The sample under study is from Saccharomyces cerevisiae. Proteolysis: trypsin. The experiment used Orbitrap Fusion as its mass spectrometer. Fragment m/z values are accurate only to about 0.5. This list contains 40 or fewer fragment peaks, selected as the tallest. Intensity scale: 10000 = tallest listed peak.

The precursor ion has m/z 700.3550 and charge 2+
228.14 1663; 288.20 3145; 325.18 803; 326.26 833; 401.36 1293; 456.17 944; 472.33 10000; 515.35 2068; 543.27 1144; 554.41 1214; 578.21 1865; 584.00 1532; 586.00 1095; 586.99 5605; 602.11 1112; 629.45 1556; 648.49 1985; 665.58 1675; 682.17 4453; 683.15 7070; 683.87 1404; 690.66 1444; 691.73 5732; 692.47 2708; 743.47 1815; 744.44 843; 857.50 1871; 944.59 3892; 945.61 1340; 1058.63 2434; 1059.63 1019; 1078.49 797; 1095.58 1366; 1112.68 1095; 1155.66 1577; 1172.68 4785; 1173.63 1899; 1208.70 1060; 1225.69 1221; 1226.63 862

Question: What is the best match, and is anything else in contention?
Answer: NINNSNNNNIIR
ID confidence: very strong

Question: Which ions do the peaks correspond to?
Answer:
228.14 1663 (b2); 288.20 3145 (y2); 325.18 803 (b3-NH3); 326.26 833 (?); 401.36 1293 (y3); 456.17 944 (b4); 472.33 10000 (?); 515.35 2068 (y4); 543.27 1144 (b5); 554.41 1214 (?); 578.21 1865 (?); 584.00 1532 (?); 586.00 1095 (?); 586.99 5605 (y10++); 602.11 1112 (?); 629.45 1556 (y5); 648.49 1985 (?); 665.58 1675 (?); 682.17 4453 (?); 683.15 7070 (?); 683.87 1404 (?); 690.66 1444 (?); 691.73 5732 (precursor-H2O++); 692.47 2708 (?); 743.47 1815 (y6); 744.44 843 (y6 13C); 857.50 1871 (y7); 944.59 3892 (y8); 945.61 1340 (y8 13C); 1058.63 2434 (y9); 1059.63 1019 (y9 13C); 1078.49 797 (?); 1095.58 1366 (b10-NH3); 1112.68 1095 (b10); 1155.66 1577 (y10-NH3); 1172.68 4785 (y10); 1173.63 1899 (y10 13C); 1208.70 1060 (b11-NH3); 1225.69 1221 (b11); 1226.63 862 (b11 13C)